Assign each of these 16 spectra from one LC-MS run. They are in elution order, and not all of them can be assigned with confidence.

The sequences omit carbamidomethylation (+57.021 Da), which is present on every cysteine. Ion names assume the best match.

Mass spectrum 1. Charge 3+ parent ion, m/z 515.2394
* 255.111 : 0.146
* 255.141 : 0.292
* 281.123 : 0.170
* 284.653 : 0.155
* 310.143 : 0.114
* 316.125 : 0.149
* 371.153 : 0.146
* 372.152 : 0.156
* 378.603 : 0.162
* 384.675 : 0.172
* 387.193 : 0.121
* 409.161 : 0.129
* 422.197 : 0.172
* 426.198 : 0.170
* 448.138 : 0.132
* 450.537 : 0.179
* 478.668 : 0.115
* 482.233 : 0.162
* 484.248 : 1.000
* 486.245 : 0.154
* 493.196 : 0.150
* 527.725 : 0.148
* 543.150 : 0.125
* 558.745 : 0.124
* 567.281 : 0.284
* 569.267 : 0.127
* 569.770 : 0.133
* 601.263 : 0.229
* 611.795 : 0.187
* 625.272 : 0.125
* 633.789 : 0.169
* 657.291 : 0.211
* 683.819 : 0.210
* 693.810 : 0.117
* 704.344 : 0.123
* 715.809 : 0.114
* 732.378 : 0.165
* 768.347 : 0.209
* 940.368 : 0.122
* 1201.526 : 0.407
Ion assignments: 387.193 y3, 484.248 y4, 768.347 y6, 384.675 y6++, 1201.526 y11, 601.263 y11++, 715.809 y13++, 567.281 y5-CH4SO, 704.344 y6-CH4SO, 569.267 y11-CH4SO++, 683.819 y13-CH4SO++, 569.770 y11-CH4SO++ isotope
Best candidate: ITQSTASSHM[Oxidation]PPDR
Confidence in the match: 90%
Lower-ranked matches: nothing close
Mods: oxidation on M10
Intensity explained: 42%
Protein match: 2'-5'-oligoadenylate synthase 3 (Oas3, Q8VI93)
Species: Mus musculus
Observed mass: 1542.696 Da

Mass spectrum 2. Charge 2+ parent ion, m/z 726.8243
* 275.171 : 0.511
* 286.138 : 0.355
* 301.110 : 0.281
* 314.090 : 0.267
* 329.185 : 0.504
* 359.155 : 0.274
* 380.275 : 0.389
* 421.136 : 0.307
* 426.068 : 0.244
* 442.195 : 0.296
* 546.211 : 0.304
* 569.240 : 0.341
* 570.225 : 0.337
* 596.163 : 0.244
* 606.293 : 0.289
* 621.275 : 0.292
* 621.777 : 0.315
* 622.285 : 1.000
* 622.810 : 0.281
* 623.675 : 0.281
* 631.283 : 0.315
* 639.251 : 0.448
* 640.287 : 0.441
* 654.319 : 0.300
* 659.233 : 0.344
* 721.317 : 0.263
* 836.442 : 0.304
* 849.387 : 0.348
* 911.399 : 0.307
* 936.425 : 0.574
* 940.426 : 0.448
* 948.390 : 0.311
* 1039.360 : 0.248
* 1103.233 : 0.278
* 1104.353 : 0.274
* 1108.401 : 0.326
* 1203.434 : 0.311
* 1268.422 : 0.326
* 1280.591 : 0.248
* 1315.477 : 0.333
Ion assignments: 621.275 y6, 849.387 y8, 936.425 y9, 359.155 b4, 631.283 y13-NH3++, 442.195 b5-H2O
Best candidate: SSPSTGSLDSGNESK
Confidence in the match: 90%
Lower-ranked matches: nothing close
Mods: none
Intensity explained: 15%
Protein match: Arf-GAP with coiled-coil, ANK repeat and PH domain-containing protein 2 (Acap2, Q6ZQK5)
Species: Mus musculus
Observed mass: 1451.634 Da

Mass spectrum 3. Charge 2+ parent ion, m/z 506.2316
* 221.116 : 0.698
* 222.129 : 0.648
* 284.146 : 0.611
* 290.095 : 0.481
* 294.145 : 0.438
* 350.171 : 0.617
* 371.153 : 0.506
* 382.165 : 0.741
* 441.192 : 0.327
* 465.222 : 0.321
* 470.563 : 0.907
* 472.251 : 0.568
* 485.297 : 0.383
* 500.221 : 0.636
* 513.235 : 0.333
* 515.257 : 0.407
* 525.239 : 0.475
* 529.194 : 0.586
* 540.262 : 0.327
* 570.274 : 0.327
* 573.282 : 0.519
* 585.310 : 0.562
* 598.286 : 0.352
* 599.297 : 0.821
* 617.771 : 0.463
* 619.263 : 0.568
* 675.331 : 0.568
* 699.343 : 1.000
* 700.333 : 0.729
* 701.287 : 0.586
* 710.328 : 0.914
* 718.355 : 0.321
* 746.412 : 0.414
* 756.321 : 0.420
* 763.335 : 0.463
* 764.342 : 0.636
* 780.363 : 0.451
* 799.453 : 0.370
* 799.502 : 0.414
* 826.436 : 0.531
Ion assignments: 515.257 y5, 763.335 y7, 350.171 b3, 699.343 y7-CH4SO
Best candidate: TFTM[Oxidation]EGGPR
Confidence in the match: 90%
Lower-ranked matches: nothing close
Mods: oxidation on M4
Intensity explained: 12%
Observed mass: 1010.449 Da

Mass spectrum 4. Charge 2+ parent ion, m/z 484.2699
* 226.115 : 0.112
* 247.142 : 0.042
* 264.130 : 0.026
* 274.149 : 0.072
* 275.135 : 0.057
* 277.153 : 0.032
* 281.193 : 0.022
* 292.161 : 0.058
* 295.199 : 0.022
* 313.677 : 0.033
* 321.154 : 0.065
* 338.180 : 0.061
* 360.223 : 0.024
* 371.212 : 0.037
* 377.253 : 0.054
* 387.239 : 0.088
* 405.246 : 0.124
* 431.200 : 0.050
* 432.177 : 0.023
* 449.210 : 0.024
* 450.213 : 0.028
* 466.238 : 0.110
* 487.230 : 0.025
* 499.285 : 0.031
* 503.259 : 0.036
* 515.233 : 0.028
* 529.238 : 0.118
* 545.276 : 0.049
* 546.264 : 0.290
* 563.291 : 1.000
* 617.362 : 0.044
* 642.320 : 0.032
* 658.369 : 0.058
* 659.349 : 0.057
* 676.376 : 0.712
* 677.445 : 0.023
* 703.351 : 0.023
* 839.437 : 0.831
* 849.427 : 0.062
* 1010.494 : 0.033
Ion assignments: 338.180 y2, 466.238 y3, 563.291 y4, 676.376 y5, 839.437 y6, 292.161 b2, 405.246 b3, 321.154 y2-NH3, 449.210 y3-NH3, 545.276 y4-H2O, 546.264 y4-NH3, 659.349 y5-NH3, 274.149 b2-H2O, 275.135 b2-NH3, 387.239 b3-H2O, 377.253 a3, 277.153 internal YL
Best candidate: KYLPQYR
Confidence in the match: 99%
Lower-ranked matches: nothing close
Mods: none
Intensity explained: 80%
Protein match: Myeloperoxidase (Mpo, P11247)
Species: Mus musculus
Observed mass: 966.525 Da

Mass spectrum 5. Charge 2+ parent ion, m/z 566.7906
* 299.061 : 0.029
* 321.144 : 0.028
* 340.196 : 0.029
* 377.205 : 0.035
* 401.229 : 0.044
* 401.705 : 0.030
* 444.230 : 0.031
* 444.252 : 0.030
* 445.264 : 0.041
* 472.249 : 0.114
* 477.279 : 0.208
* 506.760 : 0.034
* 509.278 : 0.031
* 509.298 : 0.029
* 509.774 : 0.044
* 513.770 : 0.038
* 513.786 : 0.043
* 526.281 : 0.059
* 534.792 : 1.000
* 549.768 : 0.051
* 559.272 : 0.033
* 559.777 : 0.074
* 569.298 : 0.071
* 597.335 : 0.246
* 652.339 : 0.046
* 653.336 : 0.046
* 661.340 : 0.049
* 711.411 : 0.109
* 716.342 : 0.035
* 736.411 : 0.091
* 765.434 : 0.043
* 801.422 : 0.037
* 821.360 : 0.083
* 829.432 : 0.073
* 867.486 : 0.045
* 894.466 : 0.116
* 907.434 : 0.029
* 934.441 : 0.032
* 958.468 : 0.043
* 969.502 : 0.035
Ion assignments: 661.340 y5, 509.278 y8++, 472.249 b4, 569.298 b5, 716.342 b6, 829.432 b7, 958.468 b8, 597.335 y5-CH4SO, 477.279 y8-CH4SO++, 652.339 b6-CH4SO, 894.466 b8-CH4SO, 534.792 prec-CH4SO++
Best candidate: DSLRPM[Oxidation]IER
Confidence in the match: 90%
Lower-ranked matches: nothing close
Mods: oxidation on M6
Intensity explained: 62%
Protein match: Dedicator of cytokinesis protein 8 (Dock8, Q8C147)
Species: Mus musculus
Observed mass: 1131.567 Da

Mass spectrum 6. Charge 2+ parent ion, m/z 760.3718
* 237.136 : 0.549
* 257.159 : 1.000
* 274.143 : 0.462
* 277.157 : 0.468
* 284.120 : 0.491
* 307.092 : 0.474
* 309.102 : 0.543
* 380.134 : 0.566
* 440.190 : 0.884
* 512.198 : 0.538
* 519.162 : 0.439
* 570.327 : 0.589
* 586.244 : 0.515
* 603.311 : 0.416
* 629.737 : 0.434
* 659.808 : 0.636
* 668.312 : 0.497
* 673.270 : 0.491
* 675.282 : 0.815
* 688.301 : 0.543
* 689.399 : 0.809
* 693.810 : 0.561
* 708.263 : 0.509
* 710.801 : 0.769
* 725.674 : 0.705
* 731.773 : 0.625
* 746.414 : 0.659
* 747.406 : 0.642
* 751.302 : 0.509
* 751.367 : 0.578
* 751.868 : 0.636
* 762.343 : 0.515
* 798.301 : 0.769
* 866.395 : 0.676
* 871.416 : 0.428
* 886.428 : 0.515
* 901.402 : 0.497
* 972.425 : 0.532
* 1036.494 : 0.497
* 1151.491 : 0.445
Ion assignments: 689.399 y7, 746.414 y8, 586.244 b6, 673.270 b7, 751.367 prec-H2O++, 751.868 prec-NH3++
Best candidate: QGAEAESTGGSSLGLR
Confidence in the match: 90%
Lower-ranked matches: nothing close
Mods: none
Intensity explained: 16%
Protein match: Tyrosine-protein phosphatase non-receptor type 22 (Ptpn22, P29352)
Species: Mus musculus
Observed mass: 1518.729 Da

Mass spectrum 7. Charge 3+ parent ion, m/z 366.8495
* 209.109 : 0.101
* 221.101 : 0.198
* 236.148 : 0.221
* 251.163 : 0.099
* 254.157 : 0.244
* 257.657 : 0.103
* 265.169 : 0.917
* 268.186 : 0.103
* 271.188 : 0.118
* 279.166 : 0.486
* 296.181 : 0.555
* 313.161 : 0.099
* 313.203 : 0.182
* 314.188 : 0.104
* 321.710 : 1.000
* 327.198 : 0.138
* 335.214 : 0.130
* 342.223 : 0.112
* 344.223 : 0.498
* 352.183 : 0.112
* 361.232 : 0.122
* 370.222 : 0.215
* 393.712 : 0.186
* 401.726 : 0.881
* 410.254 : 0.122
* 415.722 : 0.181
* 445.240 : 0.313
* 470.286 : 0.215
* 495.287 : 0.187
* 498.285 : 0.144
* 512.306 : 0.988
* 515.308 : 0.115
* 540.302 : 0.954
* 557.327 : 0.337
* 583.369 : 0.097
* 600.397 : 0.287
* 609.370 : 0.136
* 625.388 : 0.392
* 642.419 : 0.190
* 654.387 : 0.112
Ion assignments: 313.203 b2, 410.254 b3, 557.327 b4, 279.166 b4++, 415.722 b6++, 296.181 b2-NH3, 540.302 b4-NH3, 327.198 b5-NH3++
Best candidate: RRPFICSY
Confidence in the match: 80%
Lower-ranked matches: nothing close
Observed mass: 1097.527 Da

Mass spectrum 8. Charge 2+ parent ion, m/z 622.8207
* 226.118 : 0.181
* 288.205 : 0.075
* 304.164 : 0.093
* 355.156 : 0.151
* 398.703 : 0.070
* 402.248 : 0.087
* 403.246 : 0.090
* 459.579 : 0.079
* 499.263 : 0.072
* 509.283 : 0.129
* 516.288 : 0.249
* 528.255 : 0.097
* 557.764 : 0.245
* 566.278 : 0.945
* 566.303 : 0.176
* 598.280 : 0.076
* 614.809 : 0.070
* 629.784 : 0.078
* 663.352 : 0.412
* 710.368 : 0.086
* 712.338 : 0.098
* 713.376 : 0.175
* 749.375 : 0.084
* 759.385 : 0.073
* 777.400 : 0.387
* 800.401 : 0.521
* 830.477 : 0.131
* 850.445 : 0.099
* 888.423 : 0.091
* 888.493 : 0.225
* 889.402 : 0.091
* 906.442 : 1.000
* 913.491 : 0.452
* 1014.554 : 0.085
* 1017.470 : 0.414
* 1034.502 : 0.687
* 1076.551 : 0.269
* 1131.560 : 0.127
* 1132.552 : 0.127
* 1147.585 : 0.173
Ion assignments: 288.205 y2, 402.248 y3, 516.288 y4, 663.352 y5, 777.400 y6, 906.442 y7, 1034.502 y8, 1131.560 y9, 566.278 y9++, 499.263 y4-NH3, 888.423 y7-H2O, 889.402 y7-NH3, 1017.470 y8-NH3, 557.764 y9-NH3++, 712.338 b6-NH3, 226.118 internal PQ
Best candidate: LPQENFNNLR
Confidence in the match: 99%
Lower-ranked matches: nothing close
Mods: none
Intensity explained: 59%
Observed mass: 1243.627 Da

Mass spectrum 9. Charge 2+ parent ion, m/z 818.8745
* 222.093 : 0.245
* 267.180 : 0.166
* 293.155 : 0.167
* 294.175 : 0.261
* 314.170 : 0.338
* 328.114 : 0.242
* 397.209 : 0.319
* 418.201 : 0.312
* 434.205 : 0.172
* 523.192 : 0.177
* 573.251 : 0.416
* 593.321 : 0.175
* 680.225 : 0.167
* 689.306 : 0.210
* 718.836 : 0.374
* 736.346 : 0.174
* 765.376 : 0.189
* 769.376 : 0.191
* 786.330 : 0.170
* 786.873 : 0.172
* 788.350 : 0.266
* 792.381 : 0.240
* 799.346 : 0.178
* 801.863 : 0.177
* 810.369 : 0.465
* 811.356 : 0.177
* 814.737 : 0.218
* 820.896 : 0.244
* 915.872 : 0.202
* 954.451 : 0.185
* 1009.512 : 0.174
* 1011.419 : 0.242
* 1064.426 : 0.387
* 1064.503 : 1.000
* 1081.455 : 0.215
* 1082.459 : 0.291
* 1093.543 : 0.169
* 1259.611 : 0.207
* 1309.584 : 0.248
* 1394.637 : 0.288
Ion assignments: 1064.503 y9, 718.836 y12++, 573.251 b5, 810.369 prec-NH3++
Best candidate: AEKDEPGAWEETFK
Confidence in the match: 60%
Lower-ranked matches: nothing close
Observed mass: 1635.734 Da

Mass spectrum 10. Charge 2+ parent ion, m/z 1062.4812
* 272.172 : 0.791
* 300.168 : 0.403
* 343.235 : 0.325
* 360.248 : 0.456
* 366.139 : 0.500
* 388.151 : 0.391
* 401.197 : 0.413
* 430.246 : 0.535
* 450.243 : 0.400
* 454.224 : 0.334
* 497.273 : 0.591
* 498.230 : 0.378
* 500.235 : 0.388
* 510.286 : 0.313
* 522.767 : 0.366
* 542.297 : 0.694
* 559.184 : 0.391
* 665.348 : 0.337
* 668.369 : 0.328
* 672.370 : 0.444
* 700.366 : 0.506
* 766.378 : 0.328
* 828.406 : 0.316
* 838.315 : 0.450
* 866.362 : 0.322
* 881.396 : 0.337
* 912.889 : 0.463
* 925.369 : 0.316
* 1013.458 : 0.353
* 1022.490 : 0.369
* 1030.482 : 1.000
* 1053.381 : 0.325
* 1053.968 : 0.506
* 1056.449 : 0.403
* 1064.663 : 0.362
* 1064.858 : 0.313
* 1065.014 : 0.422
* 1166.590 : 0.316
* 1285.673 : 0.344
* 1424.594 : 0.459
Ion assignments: 450.243 y3, 866.362 y7, 1424.594 y13, 912.889 y17++, 300.168 b2, 542.297 b4, 700.366 b6, 272.172 a2, 672.370 a6, 1030.482 prec-CH4SO++, 1053.968 prec-NH3++
Best candidate: WLLEGTPSSASEGDEDM[Oxidation]RK
Confidence in the match: 90%
Lower-ranked matches: nothing close
Mods: oxidation on M17
Intensity explained: 35%
Protein match: Paralemmin-1 (Palm, Q9Z0P4)
Species: Mus musculus
Observed mass: 2122.948 Da

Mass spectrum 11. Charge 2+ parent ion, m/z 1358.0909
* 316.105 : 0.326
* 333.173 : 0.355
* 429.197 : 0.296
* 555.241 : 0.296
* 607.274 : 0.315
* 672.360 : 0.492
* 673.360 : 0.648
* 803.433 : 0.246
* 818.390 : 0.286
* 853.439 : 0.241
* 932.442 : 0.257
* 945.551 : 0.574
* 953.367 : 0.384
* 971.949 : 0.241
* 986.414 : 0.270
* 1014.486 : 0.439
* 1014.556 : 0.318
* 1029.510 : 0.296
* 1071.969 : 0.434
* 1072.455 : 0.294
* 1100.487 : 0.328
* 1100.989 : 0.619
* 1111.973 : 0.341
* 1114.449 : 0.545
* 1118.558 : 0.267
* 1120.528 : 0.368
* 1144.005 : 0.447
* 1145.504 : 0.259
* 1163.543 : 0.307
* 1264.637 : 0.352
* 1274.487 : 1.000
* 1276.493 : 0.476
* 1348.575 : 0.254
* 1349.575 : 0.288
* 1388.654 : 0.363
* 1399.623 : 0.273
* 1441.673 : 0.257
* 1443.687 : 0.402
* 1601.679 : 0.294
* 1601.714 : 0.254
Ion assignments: 333.173 y3, 672.360 y6, 1441.673 y13, 1601.714 y14, 1071.969 y19++, 1100.487 y20++, 1144.005 y21++, 429.197 b4, 1114.449 b11, 1274.487 b12, 555.241 b6-H2O, 1349.575 prec-NH3++, 1100.989 y20++ isotope
Best candidate: DAEISGPEGEECPPGEELM[Oxidation]PLEGEK
Confidence in the match: 90%
Lower-ranked matches: nothing close
Mods: oxidation on M19
Intensity explained: 38%
Protein match: Bone marrow proteoglycan (Prg2, Q61878)
Species: Mus musculus
Observed mass: 2714.167 Da

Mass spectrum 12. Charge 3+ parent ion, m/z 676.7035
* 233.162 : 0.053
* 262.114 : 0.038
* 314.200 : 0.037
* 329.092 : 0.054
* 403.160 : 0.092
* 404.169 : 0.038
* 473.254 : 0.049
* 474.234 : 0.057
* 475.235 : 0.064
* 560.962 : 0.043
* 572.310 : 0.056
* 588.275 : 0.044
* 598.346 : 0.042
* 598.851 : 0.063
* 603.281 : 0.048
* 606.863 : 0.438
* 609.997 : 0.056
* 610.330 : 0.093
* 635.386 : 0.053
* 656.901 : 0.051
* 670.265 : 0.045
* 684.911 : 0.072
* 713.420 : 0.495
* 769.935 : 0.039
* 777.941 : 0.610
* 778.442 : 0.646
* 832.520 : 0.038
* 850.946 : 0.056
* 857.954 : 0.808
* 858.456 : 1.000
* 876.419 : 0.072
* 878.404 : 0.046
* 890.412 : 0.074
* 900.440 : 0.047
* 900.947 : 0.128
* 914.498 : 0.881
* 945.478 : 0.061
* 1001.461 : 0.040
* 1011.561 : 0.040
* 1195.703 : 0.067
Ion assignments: 635.386 y5, 606.863 y10++, 684.911 y12++, 713.420 y13++, 777.941 y14++, 857.954 y15++, 572.310 y15+++, 914.498 y16++, 609.997 y16+++, 474.234 b4, 603.281 b5, 1195.703 y10-NH3, 598.346 y10-NH3++, 610.330 y16+++ isotope, 778.442 y14++ isotope, 858.456 y15++ isotope
Best candidate: TVLCEGGVPQRPVIFVTR
Confidence in the match: 90%
Lower-ranked matches: nothing close
Mods: only the fixed ones
Intensity explained: 80%
Protein match: Apoptotic protease-activating factor 1 (Apaf1, O88879)
Species: Mus musculus
Observed mass: 2027.089 Da

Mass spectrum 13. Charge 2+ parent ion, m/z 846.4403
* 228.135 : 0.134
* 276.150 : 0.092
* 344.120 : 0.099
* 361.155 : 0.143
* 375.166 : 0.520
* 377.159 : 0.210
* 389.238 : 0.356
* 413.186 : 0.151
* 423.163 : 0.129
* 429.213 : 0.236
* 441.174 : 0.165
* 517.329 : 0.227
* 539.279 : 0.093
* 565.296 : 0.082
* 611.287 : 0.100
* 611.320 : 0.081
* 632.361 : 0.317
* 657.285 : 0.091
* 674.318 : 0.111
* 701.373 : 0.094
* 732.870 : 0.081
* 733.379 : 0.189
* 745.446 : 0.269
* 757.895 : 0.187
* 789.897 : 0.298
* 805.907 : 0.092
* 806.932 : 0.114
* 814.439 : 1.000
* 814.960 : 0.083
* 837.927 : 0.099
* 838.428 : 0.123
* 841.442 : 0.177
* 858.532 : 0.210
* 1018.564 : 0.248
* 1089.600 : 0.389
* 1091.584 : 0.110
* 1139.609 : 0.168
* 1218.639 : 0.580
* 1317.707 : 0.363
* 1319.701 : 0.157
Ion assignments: 276.150 y2, 389.238 y3, 517.329 y4, 632.361 y5, 745.446 y6, 858.532 y7, 1018.564 y8, 1089.600 y9, 1218.639 y10, 1317.707 y11, 732.870 y12++, 789.897 y13++, 228.135 b2, 375.166 b3, 674.318 b6, 757.895 y13-CH4SO++, 539.279 b5-CH4SO, 657.285 b6-NH3, 814.439 prec-CH4SO++, 837.927 prec-NH3++, 361.155 internal NM[Oxidation]V, 838.428 prec-NH3++ isotope
Best candidate: LNM[Oxidation]VEACLLDKLEK
Confidence in the match: 99%
Lower-ranked matches: nothing close
Mods: oxidation on M3
Intensity explained: 71%
Protein match: Gamma-interferon-inducible lysosomal thiol reductase (Ifi30, Q9ESY9)
Species: Mus musculus
Observed mass: 1690.866 Da

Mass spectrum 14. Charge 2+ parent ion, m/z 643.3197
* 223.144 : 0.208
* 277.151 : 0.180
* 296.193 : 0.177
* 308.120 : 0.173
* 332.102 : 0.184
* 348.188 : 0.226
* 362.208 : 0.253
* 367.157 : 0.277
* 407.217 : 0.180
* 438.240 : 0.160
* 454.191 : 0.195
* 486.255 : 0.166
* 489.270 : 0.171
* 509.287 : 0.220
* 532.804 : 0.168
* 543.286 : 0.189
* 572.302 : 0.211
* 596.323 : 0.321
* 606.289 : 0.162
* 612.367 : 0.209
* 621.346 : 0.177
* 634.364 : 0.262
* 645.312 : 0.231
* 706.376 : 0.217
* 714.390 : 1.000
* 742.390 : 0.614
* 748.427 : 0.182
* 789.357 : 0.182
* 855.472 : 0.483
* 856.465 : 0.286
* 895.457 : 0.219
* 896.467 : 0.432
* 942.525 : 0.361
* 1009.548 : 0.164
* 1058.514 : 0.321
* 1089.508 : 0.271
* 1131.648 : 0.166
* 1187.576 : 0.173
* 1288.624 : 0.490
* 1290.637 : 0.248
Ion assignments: 742.390 y6, 855.472 y7
Best candidate: VDESLFSYGLR
Confidence in the match: 60%
Lower-ranked matches: nothing close
Observed mass: 1284.625 Da

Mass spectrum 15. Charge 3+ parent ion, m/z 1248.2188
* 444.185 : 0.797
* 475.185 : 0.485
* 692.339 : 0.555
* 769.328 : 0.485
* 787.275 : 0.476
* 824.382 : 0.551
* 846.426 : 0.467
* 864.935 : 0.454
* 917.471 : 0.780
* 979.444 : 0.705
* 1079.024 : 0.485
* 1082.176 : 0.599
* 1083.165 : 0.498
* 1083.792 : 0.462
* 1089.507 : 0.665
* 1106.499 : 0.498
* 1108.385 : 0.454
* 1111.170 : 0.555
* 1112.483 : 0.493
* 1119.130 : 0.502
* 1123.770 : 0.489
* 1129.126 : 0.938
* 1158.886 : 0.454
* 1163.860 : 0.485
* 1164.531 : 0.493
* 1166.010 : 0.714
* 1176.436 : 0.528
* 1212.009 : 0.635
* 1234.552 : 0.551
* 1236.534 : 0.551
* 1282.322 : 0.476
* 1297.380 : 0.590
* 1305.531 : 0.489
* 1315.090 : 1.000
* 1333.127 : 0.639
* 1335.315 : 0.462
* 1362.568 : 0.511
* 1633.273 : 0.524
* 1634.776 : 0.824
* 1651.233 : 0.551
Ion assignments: 917.471 y9, 444.185 b3, 979.444 b17++, 787.275 b6-H2O
Best candidate: EQWSNCPTIGQIRDQGSCGSCWAFGAVEAISDR
Confidence in the match: 60%
Lower-ranked matches: nothing close
Observed mass: 3741.635 Da

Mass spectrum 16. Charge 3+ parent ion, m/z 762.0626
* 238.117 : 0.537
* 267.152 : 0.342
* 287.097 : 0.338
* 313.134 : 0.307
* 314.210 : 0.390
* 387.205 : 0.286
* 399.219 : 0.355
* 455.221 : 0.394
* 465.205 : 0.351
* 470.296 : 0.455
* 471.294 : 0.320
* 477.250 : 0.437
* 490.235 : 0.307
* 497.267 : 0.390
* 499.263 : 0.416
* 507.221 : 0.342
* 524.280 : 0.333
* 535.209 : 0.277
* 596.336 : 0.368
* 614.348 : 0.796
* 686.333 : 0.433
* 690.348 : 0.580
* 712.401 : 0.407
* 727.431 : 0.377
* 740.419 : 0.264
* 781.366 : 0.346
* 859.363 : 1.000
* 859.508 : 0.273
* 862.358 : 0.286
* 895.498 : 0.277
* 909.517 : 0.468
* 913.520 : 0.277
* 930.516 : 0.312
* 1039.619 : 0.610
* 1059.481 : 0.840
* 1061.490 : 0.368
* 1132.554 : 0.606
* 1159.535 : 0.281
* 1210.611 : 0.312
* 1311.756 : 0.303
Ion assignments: 465.205 y4, 859.363 y8, 1059.481 y10, 314.210 b3, 614.348 b6, 727.431 b7, 1039.619 b11, 596.336 b6-H2O
Best candidate: IVTVNSIAGIASVSLSSGYCASK
Confidence in the match: 90%
Lower-ranked matches: nothing close
Mods: only the fixed ones
Intensity explained: 29%
Protein match: Dehydrogenase/reductase SDR family member 7 (Dhrs7, Q9CXR1)
Species: Mus musculus
Observed mass: 2283.166 Da

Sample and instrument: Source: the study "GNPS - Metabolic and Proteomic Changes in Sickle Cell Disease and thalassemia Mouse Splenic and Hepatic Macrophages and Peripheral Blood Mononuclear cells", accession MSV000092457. Sample source (organism): Mus musculus. The study asks how macrophage metabolism and proteome are reprogrammed in two mouse models of beta-globin disorders: Berkeley sickle cell mice (Berk-ss) and beta-thalassemia mice (Hbbth3/+). Both are compared with background C57BL6/J mice. Spleen macrophages, liver macrophages and peripheral blood mononuclear cells were profiled by metabolomics and proteomics. Sample details: material: spleen macrophages; health: beta-thalassemia; genotype: Hbbth3/+ (heterozygous beta1/beta2 globin deletion). The enzyme used for digestion was trypsin. MS instrument: timsTOF Pro 2.